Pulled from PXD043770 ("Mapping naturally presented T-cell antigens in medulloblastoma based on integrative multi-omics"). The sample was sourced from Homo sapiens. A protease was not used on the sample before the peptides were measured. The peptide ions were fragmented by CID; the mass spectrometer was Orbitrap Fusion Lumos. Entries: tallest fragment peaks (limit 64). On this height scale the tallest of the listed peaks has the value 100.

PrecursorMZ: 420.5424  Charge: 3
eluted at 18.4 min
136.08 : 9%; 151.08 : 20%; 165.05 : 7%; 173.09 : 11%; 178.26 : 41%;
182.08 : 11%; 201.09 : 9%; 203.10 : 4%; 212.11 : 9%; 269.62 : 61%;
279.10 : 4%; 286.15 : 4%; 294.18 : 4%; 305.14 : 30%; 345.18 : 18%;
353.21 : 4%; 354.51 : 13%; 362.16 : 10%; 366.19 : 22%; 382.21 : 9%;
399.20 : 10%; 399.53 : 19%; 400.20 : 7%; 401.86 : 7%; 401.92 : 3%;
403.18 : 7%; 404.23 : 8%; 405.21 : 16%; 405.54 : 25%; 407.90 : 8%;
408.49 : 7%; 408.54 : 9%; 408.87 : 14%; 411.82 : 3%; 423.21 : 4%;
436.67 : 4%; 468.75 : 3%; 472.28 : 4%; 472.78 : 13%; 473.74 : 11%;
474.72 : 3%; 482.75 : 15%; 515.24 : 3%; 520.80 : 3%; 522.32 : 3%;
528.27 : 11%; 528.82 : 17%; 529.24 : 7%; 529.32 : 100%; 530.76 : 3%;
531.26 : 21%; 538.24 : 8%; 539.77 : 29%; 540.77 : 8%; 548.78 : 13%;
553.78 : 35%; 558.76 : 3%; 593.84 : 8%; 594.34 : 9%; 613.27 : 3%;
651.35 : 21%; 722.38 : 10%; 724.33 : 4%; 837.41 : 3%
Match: REHDANKINY, 99%
Mods: none
Monoisotopic mass: 1258.6054 Da
Precursor mass error: -0.1 ppm
Matched intensity: 33%
Neutral mass: 1258.605 Da
Order not shown by the fragments: R1-E2, K7-I8
Peak labels: 269.62 = b4 2+, 305.14 = b5 2+, 539.77 = b9 2+, 531.26 = b9-NH3 2+, 651.35 = y5, 482.75 = b8 2+, 182.08 = y1, 473.74 = b8-H2O 2+, 722.38 = y6, 362.16 = b6 2+, 136.08 = Y immonium, 212.11 = b3 2+, 538.24 = b4, 286.15 = b2, 423.21 = b3, 279.10 = y2-NH3, 203.10 = b3-H2O 2+, 530.76 = b9-H2O 2+, 837.41 = y7